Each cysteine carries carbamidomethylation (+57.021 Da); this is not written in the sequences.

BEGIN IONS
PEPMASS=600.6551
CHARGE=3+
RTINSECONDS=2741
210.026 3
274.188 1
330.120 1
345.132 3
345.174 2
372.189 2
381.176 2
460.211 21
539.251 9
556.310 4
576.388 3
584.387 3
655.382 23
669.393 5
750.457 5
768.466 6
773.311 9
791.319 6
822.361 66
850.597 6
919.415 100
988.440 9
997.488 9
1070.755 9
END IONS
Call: VGSQVIAIIPPADGYGDK
Chance of being right: 0.90
Modified residues: none | Molecular formula: C81H130N20O26 | Mass error: -1.7 ppm | Intensity explained: 76% | Bond coverage: 6 of 17 | Source protein: peptidylprolyl isomerase (CMN_02128, A0AAI8ZJG8) | Residues: 296-313 | Taxon: Clavibacter nebraskensis | Order taken from the database: V1-Q4, V5-A7, P11-D13, G14-K18
Matched peaks:
y(9)+: 919.415
y(8)+: 822.361
b(7)+: 655.382
y(9)++: 460.211
y(5)+: 539.251
b(8)+: 768.466
b(8)-H2O+: 750.457
internal PPAD: 381.176
b(4)+: 372.189

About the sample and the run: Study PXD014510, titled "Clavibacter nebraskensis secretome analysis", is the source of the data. The specimen is from Clavibacter nebraskensis NCPPB 2581. Experimental condition: material: bacterial secretome; strain: DOAB232 (weakly aggressive); medium: tomato xylem sap (non-host). The protease here was trypsin. The mass spectrometer was Q Exactive.